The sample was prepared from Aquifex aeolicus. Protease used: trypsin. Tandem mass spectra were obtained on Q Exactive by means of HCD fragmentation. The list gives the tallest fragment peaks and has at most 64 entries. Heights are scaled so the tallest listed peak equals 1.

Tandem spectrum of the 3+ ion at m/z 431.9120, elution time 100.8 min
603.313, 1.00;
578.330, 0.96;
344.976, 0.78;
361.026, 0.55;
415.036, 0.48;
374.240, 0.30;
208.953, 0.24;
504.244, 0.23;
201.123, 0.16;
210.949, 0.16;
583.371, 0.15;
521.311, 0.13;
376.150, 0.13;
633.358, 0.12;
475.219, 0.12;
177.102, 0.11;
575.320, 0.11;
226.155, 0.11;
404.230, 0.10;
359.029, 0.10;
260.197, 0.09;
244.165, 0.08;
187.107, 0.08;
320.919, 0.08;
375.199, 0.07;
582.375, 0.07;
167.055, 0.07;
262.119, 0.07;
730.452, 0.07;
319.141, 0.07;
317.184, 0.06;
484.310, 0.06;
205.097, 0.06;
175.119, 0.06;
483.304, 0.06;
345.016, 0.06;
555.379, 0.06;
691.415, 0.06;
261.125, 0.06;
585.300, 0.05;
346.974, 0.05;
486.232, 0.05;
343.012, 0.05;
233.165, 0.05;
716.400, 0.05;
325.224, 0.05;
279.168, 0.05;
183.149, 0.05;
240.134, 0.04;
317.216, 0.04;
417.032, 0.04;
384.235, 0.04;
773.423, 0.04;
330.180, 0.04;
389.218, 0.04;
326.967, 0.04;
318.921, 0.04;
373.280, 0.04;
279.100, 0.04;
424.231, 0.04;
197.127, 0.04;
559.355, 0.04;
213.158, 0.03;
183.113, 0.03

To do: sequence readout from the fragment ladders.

Converting the precursor at m/z 431.9120 (3+) to neutral mass gives 1292.714 Da.

y ladder (C-terminus first), start = water + proton (19.018):
y2 260.197: +241.179 = a gap consistent with K + L/I
y3 317.216: +57.019 = G
y4 374.240: +57.024 = G
y5 521.311: +147.071 = F
y6 578.330: +57.019 = G
y7 691.415: +113.085 = L/I
Mass difference, last y ion to MH+: 602.31 = a gap, not read here

Reading the b ions from the N-terminus, with a proton (1.007) as the start:
b2 226.155: +225.148 = a gap consistent with K + P
b3 389.218: +163.063 = Y
b4 504.244: +115.026 = D
b5 603.313: +99.069 = V
b6 716.400: +113.087 = L/I
b7 773.423: +57.023 = G

That gives (225.148 Da)YDVLGFGG(241.179 Da); these steps do not settle the rest. I and L are not distinguished.

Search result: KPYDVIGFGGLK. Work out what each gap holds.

225.148 = KP (calculated 225.148)
241.179 = LK (calculated 241.179)
Total: 1292.713 Da calculated, 1292.714 Da from the precursor.

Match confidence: 99%
Identified fragments: 603.313 [b5]; 578.330 [y6]; 374.240 [y4]; 504.244 [b4]; 521.311 [y5]; 376.150 [PYD internal]; 475.219 [PYDV internal]; 575.320 [a5]; 226.155 [b2]; 260.197 [y2]; 262.119 [GFG internal]; 319.141 [GFGG internal]; 691.415 [y7]; 585.300 [b5-H2O]; 486.232 [b4-H2O]; 716.400 [b6]; 317.216 [y3]; 773.423 [b7]; 389.218 [b3]